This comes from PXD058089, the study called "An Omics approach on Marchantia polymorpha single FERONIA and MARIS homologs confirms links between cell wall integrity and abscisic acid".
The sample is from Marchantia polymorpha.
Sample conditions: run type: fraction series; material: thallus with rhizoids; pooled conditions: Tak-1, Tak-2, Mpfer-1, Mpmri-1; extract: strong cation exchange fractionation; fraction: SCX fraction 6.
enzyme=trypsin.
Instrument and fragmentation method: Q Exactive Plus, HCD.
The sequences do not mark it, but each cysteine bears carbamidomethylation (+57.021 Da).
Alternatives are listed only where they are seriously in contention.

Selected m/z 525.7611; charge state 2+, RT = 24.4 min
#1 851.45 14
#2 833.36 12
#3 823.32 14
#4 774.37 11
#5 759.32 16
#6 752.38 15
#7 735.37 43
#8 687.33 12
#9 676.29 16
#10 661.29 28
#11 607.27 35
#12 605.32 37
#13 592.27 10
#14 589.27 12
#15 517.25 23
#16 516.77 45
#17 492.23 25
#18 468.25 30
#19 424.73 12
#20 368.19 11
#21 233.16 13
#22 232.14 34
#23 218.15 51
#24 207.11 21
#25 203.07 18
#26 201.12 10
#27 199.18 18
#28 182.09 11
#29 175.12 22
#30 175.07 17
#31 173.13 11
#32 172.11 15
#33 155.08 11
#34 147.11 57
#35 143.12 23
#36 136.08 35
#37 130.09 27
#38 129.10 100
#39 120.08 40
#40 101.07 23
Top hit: DSLKEMEAK [0.99]
Modifications: none
Chemical formula: C43H75N11O17S
Mass error: +1.3 ppm
Cleavages seen: 6 of 8
Source protein: peptide-methionine (S)-S-oxide reductase (AXG93_942s1210, A0A176WBA3)
Protein positions: 116-124
Observed mass: 1049.508 Da
Assigned peaks: 129.10 = y1-18 | 130.09 = y1-17 | 147.11 = y1 | 175.07 = a2 | 201.12 = y2-17 | 203.07 = b2 | 218.15 = y2 | 368.19 = y6^2 | 424.73 = y7^2 | 468.25 = y8^2 | 517.25 = precursor-17^2 | 589.27 = y5-18 | 607.27 = y5 | 735.37 = y6 | 833.36 = b7